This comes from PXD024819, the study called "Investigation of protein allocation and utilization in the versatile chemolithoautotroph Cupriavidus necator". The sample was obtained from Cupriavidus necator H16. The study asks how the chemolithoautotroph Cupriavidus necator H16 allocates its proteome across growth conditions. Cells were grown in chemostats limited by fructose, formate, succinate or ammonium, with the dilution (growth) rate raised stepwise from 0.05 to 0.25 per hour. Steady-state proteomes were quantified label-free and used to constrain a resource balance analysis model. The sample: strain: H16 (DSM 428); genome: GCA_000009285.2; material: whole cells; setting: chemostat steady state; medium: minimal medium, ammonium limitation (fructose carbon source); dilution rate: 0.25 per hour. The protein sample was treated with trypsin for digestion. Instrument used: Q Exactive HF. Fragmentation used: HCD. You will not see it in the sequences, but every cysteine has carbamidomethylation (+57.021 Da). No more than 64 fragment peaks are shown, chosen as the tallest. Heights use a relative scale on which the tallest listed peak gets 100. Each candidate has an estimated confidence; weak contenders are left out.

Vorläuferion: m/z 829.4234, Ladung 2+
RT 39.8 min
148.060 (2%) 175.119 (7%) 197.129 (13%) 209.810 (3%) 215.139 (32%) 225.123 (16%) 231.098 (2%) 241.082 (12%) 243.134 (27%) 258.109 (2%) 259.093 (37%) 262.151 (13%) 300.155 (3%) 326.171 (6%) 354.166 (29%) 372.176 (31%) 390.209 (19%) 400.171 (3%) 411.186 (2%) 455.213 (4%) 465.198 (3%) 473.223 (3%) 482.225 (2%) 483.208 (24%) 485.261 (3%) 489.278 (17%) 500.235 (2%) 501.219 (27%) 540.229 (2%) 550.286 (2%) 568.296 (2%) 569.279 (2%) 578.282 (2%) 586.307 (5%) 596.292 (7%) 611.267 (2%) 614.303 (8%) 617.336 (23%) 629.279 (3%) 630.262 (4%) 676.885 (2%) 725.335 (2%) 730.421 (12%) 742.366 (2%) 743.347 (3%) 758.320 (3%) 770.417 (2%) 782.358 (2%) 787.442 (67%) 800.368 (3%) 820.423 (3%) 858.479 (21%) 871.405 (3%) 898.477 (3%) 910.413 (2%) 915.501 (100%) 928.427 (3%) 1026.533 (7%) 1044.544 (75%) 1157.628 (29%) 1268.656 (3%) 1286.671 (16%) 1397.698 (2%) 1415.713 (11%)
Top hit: EIEELEGAGLQVQSR (prob. 0.99)
Mods: none
Calculated mass: 1656.8319 Da
Share of listed intensity explained: 91%
Protein: Adenylosuccinate synthetase (purA, A0AAE5ZFE8)
Species: Cupriavidus necator
Residues whose order the peaks leave open: E1-I2
Labelled peaks: 175.119: y1 | 215.139: a2 | 225.123: b2-H2O | 231.098: internal EE-CO | 241.082: internal EE-H2O | 243.134: b2 | 258.109: internal EGA | 259.093: internal EE | 262.151: y2 | 300.155: internal LEG | 354.166: b3-H2O | 372.176: b3 | 390.209: y3 | 473.223: a4 | 483.208: b4-H2O | 485.261: internal IEEL | 489.278: y4 | 501.219: b4 | 586.307: a5 | 596.292: b5-H2O | 614.303: b5 | 617.336: y5 | 725.335: b6-H2O | 730.421: y6 | 743.347: b6 | 770.417: y7-NH3 | 782.358: b7-H2O | 787.442: y7 | 800.368: b7 | 820.423: p-H2O 2+ | 858.479: y8 | 871.405: b8 | 898.477: y9-NH3 | 910.413: b9-H2O | 915.501: y9 | 928.427: b9 | 1026.533: y10-H2O | 1044.544: y10 | 1157.628: y11 | 1286.671: y12 | 1397.698: y13-H2O | 1415.713: y13